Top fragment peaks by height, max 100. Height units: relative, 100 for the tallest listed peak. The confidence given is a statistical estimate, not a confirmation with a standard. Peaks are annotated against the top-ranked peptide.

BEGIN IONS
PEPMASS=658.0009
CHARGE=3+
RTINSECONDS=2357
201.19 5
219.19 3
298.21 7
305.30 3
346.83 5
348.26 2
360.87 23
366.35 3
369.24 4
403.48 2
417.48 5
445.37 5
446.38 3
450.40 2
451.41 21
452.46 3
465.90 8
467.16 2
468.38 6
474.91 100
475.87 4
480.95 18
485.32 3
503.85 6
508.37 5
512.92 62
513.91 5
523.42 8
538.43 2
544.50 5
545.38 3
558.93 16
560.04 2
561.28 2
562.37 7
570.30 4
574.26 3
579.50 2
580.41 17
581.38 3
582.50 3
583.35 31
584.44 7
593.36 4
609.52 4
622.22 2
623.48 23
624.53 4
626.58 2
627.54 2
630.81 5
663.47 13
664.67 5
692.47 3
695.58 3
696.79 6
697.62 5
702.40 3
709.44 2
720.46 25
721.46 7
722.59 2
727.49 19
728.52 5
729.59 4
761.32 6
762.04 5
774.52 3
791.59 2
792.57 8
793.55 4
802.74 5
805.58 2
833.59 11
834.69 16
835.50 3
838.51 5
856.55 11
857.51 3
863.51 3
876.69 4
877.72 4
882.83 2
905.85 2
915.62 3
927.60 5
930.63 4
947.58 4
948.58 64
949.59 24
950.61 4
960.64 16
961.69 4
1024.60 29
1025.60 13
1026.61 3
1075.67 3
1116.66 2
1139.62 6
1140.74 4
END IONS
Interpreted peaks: 451.41 (y1), 580.41 (y2), 727.49 (y3), 856.55 (y4), 927.60 (y5), 1024.60 (y6), 512.92 (y6++), 1139.62 (y7), 468.38 (b1), 583.35 (b2), 720.46 (b3), 360.87 (b3++), 833.59 (b4), 948.58 (b5), 474.91 (b5++), 523.42 (b6++), 1116.66 (b7), 558.93 (b7++), 623.48 (b8++), 709.44 (y3-H2O), 838.51 (y4-H2O), 702.40 (b3-H2O), 465.90 (b5-H2O++), 692.47 (a3), 452.46 (y1 M+1), 581.38 (y2 M+1), 584.44 (b2 M+1), 721.46 (b3 M+1), 728.52 (y3 M+1), 857.51 (y4 M+1), 949.59 (b5 M+1), 1025.60 (y6 M+1), 1140.74 (y7 M+1)
Interpretation: [iTRAQ8plex]-YDHLDPAEM[Oxidation]EK[iTRAQ8plex] (very strong, 99%)
Formula: C72[13C]14H134N20[15N]2O28S
Calculated monoisotopic mass: 1970.9869 Da
Matched intensity: 65%
Cleavages seen: 10 of 10
From protein: Heat shock 70 kDa protein 4L (Hspa4l, F7F2F3)
Position in protein: 905-915
Stretches of unproven order: none

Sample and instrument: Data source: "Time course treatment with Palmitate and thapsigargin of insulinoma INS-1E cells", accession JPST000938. Species: Rattus rattus. Sample conditions: material: INS-1E insulinoma cells; strain: INS-1E. The protease here was trypsin. The fragmentation method was CID, and the measurements were made on LTQ Orbitrap Velos. Low-resolution MS/MS; allow 0.5 m/z on fragment masses.